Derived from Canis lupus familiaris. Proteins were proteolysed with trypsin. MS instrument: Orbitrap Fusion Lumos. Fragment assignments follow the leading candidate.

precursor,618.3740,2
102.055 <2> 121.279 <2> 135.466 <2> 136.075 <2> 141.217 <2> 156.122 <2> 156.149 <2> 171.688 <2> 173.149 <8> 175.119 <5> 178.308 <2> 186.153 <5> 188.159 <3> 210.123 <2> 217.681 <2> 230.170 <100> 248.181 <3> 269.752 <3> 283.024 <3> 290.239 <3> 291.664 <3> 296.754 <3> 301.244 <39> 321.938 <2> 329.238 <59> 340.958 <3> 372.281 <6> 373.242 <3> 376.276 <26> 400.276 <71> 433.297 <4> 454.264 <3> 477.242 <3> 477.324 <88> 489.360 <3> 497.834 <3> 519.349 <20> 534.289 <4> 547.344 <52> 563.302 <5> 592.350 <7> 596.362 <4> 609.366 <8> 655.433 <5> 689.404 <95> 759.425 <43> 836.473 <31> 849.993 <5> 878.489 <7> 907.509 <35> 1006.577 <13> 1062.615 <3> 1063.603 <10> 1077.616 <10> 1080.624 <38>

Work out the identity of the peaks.
376.28 y1+ +K(tmt)
477.32 y2+ +T
592.35 y3+ +D
689.40 y4+ +P
836.47 y5+ +F
907.51 y6+ +A
329.24 b1+ +(tmt)-V
400.28 b2+ +A
547.34 b3+ +F
759.43 b5+ +PD
301.24 a1+
372.28 a2+
519.35 a3+
609.37 prec-H2O++
230.17 intact tag

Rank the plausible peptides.
  (tmt)-VAFPDTK(tmt) (prob. 99%)

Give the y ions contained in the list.
y1, y2, y3, y4, y5 and y6.

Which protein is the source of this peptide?
palmitoyl-protein hydrolase (ABHD17A, A0A8C0QAG1), residues 220 to 226; the same sequence is also encoded elsewhere (other genes: 2).

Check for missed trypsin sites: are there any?
Zero missed sites.